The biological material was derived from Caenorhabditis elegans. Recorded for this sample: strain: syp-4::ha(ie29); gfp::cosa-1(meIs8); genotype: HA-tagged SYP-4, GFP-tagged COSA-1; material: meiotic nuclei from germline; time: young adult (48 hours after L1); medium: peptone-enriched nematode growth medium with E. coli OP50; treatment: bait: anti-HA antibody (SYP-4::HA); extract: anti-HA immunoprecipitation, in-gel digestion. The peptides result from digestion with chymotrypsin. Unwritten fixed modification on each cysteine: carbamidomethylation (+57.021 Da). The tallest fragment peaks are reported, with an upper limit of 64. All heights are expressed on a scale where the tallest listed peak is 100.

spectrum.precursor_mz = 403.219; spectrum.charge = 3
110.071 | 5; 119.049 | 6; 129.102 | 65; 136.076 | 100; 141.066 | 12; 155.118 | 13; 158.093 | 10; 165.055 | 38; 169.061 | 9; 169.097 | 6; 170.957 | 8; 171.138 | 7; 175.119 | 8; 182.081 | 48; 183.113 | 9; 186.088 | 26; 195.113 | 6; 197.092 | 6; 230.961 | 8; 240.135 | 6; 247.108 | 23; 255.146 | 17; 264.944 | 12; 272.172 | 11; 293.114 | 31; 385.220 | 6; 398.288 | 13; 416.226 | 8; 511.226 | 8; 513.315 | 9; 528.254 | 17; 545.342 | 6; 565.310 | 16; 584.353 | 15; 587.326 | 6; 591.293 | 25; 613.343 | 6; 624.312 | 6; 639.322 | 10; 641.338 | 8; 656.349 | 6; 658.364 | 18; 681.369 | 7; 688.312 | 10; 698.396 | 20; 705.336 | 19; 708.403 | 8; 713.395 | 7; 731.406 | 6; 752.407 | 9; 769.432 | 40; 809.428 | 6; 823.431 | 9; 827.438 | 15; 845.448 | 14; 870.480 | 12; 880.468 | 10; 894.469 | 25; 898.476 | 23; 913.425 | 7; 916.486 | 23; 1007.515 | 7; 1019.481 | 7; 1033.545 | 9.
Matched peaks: 182.081 (y1), 708.403 (y5), 823.431 (y6), 894.469 (y7), 385.220 (b4), 656.349 (b6), 769.432 (b7), 293.114 (y2-H2O), 183.113 (b2-NH3), 639.322 (b6-NH3), 752.407 (b7-NH3), 398.288 (internal-RLK), 513.315 (internal-DRLK), 136.076 (Imm-Y)
Assignment: KANADRLKEY, 99%
Chemical formula: C52H86N16O17
Calculated monoisotopic mass: 1206.6357 Da
Matched intensity: 33%
Cleavages seen: 6 of 9
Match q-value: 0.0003
Observed mass: 1206.635 Da
Residues whose order the peaks leave open: K1-N3, K8-E9